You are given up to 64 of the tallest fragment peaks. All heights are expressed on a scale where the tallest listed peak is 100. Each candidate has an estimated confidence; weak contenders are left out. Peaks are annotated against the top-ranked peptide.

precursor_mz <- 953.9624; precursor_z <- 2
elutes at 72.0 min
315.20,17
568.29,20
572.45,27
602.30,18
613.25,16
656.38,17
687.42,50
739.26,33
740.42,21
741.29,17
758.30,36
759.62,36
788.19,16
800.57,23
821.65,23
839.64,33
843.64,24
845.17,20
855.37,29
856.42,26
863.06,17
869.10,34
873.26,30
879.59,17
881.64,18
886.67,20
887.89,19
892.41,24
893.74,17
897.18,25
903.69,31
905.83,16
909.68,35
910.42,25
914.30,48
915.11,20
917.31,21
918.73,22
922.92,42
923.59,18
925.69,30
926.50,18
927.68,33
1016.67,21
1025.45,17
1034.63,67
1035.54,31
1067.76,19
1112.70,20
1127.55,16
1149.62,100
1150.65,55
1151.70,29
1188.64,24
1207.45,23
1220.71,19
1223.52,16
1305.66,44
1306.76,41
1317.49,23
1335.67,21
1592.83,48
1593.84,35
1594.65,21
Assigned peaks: 572.45 -> y5, 687.42 -> y6, 800.57 -> y7, 1034.63 -> y9, 1149.62 -> y10, 1305.66 -> y12, 739.26 -> y14^2, 1592.83 -> y15, 315.20 -> b2, 602.30 -> b5, 758.30 -> b7, 873.26 -> b8, 1335.67 -> b12, 1016.67 -> y9-18, 855.37 -> b8-18, 1317.49 -> b12-18, 1035.54 -> y9 13C, 1150.65 -> y10 13C, 1306.76 -> y12 13C, 1593.84 -> y15 13C
Suggested sequence: WQDGDGVDSFIDLALQK (99%)
Mods: none
Molecular formula: C85H127N21O29
Calculated mass: 1905.9109 Da
Precursor mass error: -0.3 ppm
Share of listed intensity explained: 42%
Source protein: AAA+ ATPase domain-containing protein (TCDM_04102, V5DIG4)
Position in protein: 765-781
Order not fixed by the main ion series: W1-Q2, G4-D5, G6-V7, S9-F10, L13-K17

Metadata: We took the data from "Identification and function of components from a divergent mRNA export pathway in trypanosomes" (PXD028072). Source species: Trypanosoma cruzi Dm28c. Sample conditions: strain: Dm28c; genotype: wild type. Proteolytic enzyme: trypsin. Acquired on LTQ Orbitrap XL ETD. The fragment scans are low resolution (about ±0.5 m/z).